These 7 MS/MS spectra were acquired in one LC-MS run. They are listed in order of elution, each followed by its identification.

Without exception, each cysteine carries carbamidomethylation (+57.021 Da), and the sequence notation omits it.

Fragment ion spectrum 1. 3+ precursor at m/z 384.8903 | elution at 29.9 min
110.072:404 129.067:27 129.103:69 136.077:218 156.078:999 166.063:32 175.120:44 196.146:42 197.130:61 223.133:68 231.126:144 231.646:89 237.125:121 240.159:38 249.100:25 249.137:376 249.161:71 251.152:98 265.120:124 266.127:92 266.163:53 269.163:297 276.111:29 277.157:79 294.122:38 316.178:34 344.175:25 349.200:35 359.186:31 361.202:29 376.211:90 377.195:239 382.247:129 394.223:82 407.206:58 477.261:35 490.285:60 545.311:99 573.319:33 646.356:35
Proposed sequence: KHQITYLIH [0.99]
Mods: none; Formula: C54H85N15O13; Matched intensity: 79%
Ions assigned:
110.072 404 imm. H
129.067 27 ?
129.103 69 ?
136.077 218 imm. Y
156.078 999 y1
166.063 32 ?
175.120 44 ?
196.146 42 ?
197.130 61 ?
223.133 68 ?
231.126 144 ?
231.646 89 ?
237.125 121 internal TY-28
240.159 38 ?
249.100 25 ?
249.137 376 b2-17
249.161 71 internal YL-28
251.152 98 y2-18
265.120 124 internal TY
266.127 92 internal HQ
266.163 53 b2
269.163 297 y2
276.111 29 ?
277.157 79 internal YL
294.122 38 ?
316.178 34 ?
344.175 25 ?
349.200 35 ?
359.186 31 ?
361.202 29 ?
376.211 90 b3-18
377.195 239 b3-17
382.247 129 y3
394.223 82 b3
407.206 58 ?
477.261 35 ?
490.285 60 b4-17
545.311 99 y4
573.319 33 ?
646.356 35 y5

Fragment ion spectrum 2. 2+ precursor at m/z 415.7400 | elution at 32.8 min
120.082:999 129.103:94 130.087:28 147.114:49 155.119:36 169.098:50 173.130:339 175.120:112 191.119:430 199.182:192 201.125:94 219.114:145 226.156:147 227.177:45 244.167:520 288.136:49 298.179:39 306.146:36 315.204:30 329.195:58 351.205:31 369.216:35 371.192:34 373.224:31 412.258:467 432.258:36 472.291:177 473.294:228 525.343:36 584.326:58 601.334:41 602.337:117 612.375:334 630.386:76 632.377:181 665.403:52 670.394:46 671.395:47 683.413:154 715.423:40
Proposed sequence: FASLPAPK [0.90]
Mods: none; Formula: C40H63N9O10; Matched intensity: 72%
Ions assigned:
120.082 999 imm. F
129.103 94 y1-18
130.087 28 y1-17
147.114 49 y1
155.119 36 ?
169.098 50 internal PA
173.130 339 internal SL-28
175.120 112 ?
191.119 430 a2
199.182 192 ?
201.125 94 internal SL
219.114 145 b2
226.156 147 y2-18
227.177 45 ?
244.167 520 y2
288.136 49 b3-18
298.179 39 y3-17
306.146 36 b3
315.204 30 y3
329.195 58 ?
351.205 31 ?
369.216 35 internal ASLP
371.192 34 ?
373.224 31 ?
412.258 467 y4
432.258 36 ?
472.291 177 ?
473.294 228 ?
525.343 36 y5
584.326 58 ?
601.334 41 ?
602.337 117 ?
612.375 334 y6
630.386 76 ?
632.377 181 ?
665.403 52 y7-18
670.394 46 ?
671.395 47 ?
683.413 154 y7
715.423 40 ?

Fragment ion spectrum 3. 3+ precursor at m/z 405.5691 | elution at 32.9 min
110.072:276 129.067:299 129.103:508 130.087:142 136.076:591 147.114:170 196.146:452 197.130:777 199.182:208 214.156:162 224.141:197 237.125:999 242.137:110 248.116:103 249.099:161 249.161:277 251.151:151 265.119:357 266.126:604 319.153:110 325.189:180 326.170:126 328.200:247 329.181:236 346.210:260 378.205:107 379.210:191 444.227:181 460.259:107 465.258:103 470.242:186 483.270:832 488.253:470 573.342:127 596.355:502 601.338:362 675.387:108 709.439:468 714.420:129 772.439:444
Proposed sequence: QITYLIHQAK [0.99]
Mods: none; Formula: C56H91N15O15; Matched intensity: 71%
Ions assigned:
110.072 276 imm. H
129.067 299 ?
129.103 508 y1-18
130.087 142 y1-17
136.076 591 imm. Y
147.114 170 y1
196.146 452 ?
197.130 777 ?
199.182 208 ?
214.156 162 a2
224.141 197 b2-18
237.125 999 internal TY-28
242.137 110 y4(2+)
248.116 103 ?
249.099 161 ?
249.161 277 ?
251.151 151 internal IH
265.119 357 internal TY
266.126 604 internal HQ
319.153 110 ?
325.189 180 b3-18
326.170 126 b3-17
328.200 247 y3-18
329.181 236 y3-17
346.210 260 y3
378.205 107 internal ITY
379.210 191 internal IHQ
444.227 181 ?
460.259 107 ?
465.258 103 y4-18
470.242 186 ?
483.270 832 y4
488.253 470 b4-18
573.342 127 ?
596.355 502 y5
601.338 362 b5-18
675.387 108 ?
709.439 468 y6
714.420 129 b6-18
772.439 444 ?

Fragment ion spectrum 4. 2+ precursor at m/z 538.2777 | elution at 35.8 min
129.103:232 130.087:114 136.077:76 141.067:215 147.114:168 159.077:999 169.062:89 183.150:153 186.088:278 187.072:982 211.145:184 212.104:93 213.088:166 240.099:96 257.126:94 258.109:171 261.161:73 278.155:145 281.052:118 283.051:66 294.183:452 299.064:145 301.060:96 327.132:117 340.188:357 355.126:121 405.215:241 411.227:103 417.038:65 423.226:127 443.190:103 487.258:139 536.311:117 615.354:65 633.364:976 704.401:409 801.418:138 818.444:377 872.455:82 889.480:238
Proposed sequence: DAANAPLEFK [0.99]
Mods: none; Formula: C48H74N12O16; Matched intensity: 85%
Ions assigned:
129.103 232 y1-18
130.087 114 y1-17
136.077 76 ?
141.067 215 ?
147.114 168 y1
159.077 999 a2
169.062 89 b2-18
183.150 153 internal PL-28
186.088 278 internal AN
187.072 982 b2
211.145 184 internal PL
212.104 93 ?
213.088 166 ?
240.099 96 b3-18
257.126 94 internal AAN
258.109 171 b3
261.161 73 ?
278.155 145 ?
281.052 118 ?
283.051 66 ?
294.183 452 y2
299.064 145 ?
301.060 96 ?
327.132 117 ?
340.188 357 internal PLE
355.126 121 b4-17
405.215 241 y3-18
411.227 103 internal APLE
417.038 65 ?
423.226 127 y3
443.190 103 b5
487.258 139 internal PLEF
536.311 117 y4
615.354 65 y5-18
633.364 976 y5
704.401 409 y6
801.418 138 y7-17
818.444 377 y7
872.455 82 y8-17
889.480 238 y8

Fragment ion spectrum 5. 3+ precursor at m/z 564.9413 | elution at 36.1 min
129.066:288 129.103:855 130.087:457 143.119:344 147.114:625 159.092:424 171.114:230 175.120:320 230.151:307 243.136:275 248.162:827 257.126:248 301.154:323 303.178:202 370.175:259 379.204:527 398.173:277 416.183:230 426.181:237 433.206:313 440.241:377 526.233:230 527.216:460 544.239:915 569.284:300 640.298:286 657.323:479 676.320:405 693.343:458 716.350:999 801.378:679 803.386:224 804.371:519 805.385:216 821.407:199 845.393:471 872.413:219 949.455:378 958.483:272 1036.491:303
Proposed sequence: KGDDQLSGAQQWMTK [0.99]
Mods: none; Formula: C71H113N21O25S; Matched intensity: 70%
Ions assigned:
129.066 288 internal GA
129.103 855 y1-18
130.087 457 y1-17
143.119 344 ?
147.114 625 y1
159.092 424 imm. W
171.114 230 ?
175.120 320 ?
230.151 307 y2-18
243.136 275 ?
248.162 827 y2
257.126 248 internal QQ
301.154 323 b3
303.178 202 ?
370.175 259 ?
379.204 527 y3
398.173 277 b4-18
416.183 230 b4
426.181 237 ?
433.206 313 ?
440.241 377 ?
526.233 230 b5-18
527.216 460 b5-17
544.239 915 b5
569.284 300 ?
640.298 286 b6-17
657.323 479 b6
676.320 405 y5-17
693.343 458 y5
716.350 999 ?
801.378 679 b8
803.386 224 y6-18
804.371 519 y6-17
805.385 216 ?
821.407 199 y6
845.393 471 ?
872.413 219 b9
949.455 378 y8
958.483 272 ?
1036.491 303 y9

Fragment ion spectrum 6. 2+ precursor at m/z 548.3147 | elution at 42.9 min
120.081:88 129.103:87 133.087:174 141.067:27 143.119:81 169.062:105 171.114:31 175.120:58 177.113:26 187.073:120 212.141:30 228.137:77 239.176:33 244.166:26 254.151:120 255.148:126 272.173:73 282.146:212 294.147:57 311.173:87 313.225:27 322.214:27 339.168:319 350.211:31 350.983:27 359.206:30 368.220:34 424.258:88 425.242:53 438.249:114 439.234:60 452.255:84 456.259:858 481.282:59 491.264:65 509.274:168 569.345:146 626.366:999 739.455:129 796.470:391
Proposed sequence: EGLGLGLPSPR [0.99]
Mods: none; Formula: C48H82N14O15; Matched intensity: 78%
Ions assigned:
120.081 88 ?
129.103 87 ?
133.087 174 ?
141.067 27 ?
143.119 81 internal GL-28
169.062 105 b2-18
171.114 31 internal GL
175.120 58 y1
177.113 26 ?
187.073 120 b2
212.141 30 ?
228.137 77 internal GLG
239.176 33 ?
244.166 26 ?
254.151 120 ?
255.148 126 y2-17
272.173 73 y2
282.146 212 b3-18
294.147 57 ?
311.173 87 ?
313.225 27 ?
322.214 27 ?
339.168 319 b4-18
350.211 31 ?
350.983 27 ?
359.206 30 y3
368.220 34 ?
424.258 88 ?
425.242 53 ?
438.249 114 y4-18
439.234 60 y4-17
452.255 84 b5-18
456.259 858 y4
481.282 59 ?
491.264 65 ?
509.274 168 b6-18
569.345 146 y5
626.366 999 y6
739.455 129 y7
796.470 391 y8

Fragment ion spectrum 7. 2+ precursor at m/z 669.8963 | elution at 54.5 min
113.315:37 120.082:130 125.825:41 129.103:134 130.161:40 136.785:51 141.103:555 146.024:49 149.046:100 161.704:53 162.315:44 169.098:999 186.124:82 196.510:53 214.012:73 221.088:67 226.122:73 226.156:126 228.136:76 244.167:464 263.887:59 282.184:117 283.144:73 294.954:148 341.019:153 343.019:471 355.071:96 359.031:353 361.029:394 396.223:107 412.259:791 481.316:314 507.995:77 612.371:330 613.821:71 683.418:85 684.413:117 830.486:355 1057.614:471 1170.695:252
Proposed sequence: PALGGLFASLPAPK [0.99]
Mods: none; Formula: C64H103N15O16; Matched intensity: 62%
Ions assigned:
113.315 37 ?
120.082 130 imm. F
125.825 41 ?
129.103 134 y1-18
130.161 40 ?
136.785 51 ?
141.103 555 a2
146.024 49 ?
149.046 100 ?
161.704 53 ?
162.315 44 ?
169.098 999 b2
186.124 82 ?
196.510 53 ?
214.012 73 ?
221.088 67 ?
226.122 73 ?
226.156 126 y2-18
228.136 76 internal LGG
244.167 464 y2
263.887 59 ?
282.184 117 b3
283.144 73 ?
294.954 148 ?
341.019 153 ?
343.019 471 ?
355.071 96 ?
359.031 353 ?
361.029 394 ?
396.223 107 b5
412.259 791 y4
481.316 314 ?
507.995 77 ?
612.371 330 y6
613.821 71 ?
683.418 85 y7
684.413 117 ?
830.486 355 y8
1057.614 471 y11
1170.695 252 y12

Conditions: Sample source (organism): Homo sapiens. Peptides were fragmented with HCD.